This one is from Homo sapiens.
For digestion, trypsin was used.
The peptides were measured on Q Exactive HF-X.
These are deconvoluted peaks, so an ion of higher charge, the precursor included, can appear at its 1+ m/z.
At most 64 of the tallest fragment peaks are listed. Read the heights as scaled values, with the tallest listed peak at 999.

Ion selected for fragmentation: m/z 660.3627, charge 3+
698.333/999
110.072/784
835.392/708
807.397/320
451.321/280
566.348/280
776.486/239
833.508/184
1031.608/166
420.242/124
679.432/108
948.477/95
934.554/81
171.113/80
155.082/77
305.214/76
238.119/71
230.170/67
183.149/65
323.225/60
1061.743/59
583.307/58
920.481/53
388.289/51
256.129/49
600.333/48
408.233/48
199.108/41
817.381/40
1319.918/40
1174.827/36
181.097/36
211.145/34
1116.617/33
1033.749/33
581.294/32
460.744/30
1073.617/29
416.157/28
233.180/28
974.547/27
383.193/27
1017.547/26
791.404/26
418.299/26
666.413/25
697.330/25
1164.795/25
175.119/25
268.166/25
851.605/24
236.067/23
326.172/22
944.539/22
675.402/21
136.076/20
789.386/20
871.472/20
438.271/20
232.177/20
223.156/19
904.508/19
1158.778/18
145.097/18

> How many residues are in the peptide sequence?
12 amino acid residues.

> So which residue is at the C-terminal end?
Lysine, i.e. K.

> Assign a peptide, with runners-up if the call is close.
[TMTpro]-DYN[Deamidated]HLPTGPLDK[TMTpro] - 99%

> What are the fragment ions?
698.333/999 b3
110.072/784 immonium H
835.392/708 b4
807.397/320 a4
451.321/280 y1
566.348/280 y2
776.486/239 y4
833.508/184 y5
1031.608/166 y7
420.242/124 b1
679.432/108 y3
948.477/95 b5
934.554/81 y6
171.113/80 internal-PT-28
155.082/77 internal-GP
305.214/76 tag ion
238.119/71 internal-PTG-18
230.170/67 ?
183.149/65 internal-LP-28
323.225/60 ?
1061.743/59 ?
583.307/58 b2
920.481/53 a5
388.289/51 ?
256.129/49 internal-PTG
600.333/48 ?
408.233/48 ?
199.108/41 internal-PT
817.381/40 b4-18
1319.918/40 ?
1174.827/36 ?
181.097/36 internal-PT-18
211.145/34 internal-LP
1116.617/33 ?
1033.749/33 ?
581.294/32 internal-PTGPLD
460.744/30 ?
1073.617/29 ?
416.157/28 internal-YN[Deamidated]H
233.180/28 ?
974.547/27 ?
383.193/27 internal-GPLD
1017.547/26 ?
791.404/26 ?
418.299/26 ?
666.413/25 ?
697.330/25 ?
1164.795/25 ?
175.119/25 ?
268.166/25 internal-GPL
851.605/24 ?
236.067/23 ?
326.172/22 internal-PLD
944.539/22 ?
675.402/21 ?
136.076/20 immonium Y
789.386/20 ?
871.472/20 ?
438.271/20 ?
232.177/20 ?
223.156/19 ?
904.508/19 ?
1158.778/18 ?
145.097/18 ?